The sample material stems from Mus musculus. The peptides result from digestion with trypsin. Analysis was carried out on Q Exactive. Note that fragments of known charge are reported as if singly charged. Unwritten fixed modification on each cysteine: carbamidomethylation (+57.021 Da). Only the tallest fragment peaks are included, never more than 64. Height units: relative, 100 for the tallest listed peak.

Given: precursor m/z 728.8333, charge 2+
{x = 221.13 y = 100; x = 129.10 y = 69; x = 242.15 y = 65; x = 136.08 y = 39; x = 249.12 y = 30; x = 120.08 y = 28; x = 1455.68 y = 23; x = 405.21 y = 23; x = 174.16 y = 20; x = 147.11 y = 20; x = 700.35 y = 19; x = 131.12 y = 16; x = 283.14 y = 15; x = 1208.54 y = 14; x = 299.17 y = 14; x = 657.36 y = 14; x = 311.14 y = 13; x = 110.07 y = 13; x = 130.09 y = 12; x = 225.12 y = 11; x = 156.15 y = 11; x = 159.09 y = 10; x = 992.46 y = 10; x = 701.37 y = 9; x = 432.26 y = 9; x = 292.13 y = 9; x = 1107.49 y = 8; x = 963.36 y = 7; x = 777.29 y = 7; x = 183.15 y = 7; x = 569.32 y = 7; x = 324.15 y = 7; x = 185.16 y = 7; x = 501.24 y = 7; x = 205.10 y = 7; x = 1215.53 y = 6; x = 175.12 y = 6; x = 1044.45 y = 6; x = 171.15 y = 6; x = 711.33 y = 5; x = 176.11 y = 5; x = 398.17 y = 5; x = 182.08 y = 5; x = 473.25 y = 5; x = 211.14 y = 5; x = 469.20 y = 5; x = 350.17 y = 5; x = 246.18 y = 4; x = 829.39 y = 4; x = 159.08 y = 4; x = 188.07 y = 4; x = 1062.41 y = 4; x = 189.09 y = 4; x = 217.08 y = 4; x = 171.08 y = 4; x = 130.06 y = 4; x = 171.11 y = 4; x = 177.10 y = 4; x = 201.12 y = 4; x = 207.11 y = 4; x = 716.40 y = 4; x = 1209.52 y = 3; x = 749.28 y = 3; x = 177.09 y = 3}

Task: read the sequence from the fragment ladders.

Converting the precursor at m/z 728.8333 (2+) to neutral mass gives 1455.652 Da.

y ions: C-terminus first, starting mass water plus a proton (19.018):
y1 147.11: +128.09 = K
y2 246.18: +99.07 = V
y3 432.26: +186.08 = W
y4 569.32: +137.06 = H
y5 700.35: +131.03 = M
y6 829.39: +129.04 = E
y7 992.46: +163.07 = Y
y8 1107.49: +115.03 = D
y9 1208.54: +101.05 = T
Taking the last y ion from MH+ leaves 248.12 = maybe F + T; order not shown

b series, read from the N-terminus, starting from a proton (1.007):
b2 249.12: +248.11 = maybe F + T; order not shown
b3 350.17: +101.05 = T

Sequence with mass gaps: <248.11>TDYEMHWVK.

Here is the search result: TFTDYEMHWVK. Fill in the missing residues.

The gap of 248.11 is TF, calculated 248.116.
Whole peptide: calculated 1455.649 Da, measured 1455.652.

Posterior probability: 0.99
Ions assigned:
- y1, 147.11
- y2, 246.18
- y3, 432.26
- y4, 569.32
- y5, 700.35
- y6, 829.39
- y7, 992.46
- y8, 1107.49
- y9, 1208.54
- b2, 249.12
- b3, 350.17
- y1-18, 129.10
- y1-17, 130.09
- a2, 221.13
- int TD-28, 189.09
- int TD, 217.08
- int HW, 324.15
- imm(H), 110.07
- imm(F), 120.08
- imm(Y), 136.08
- imm(W), 159.09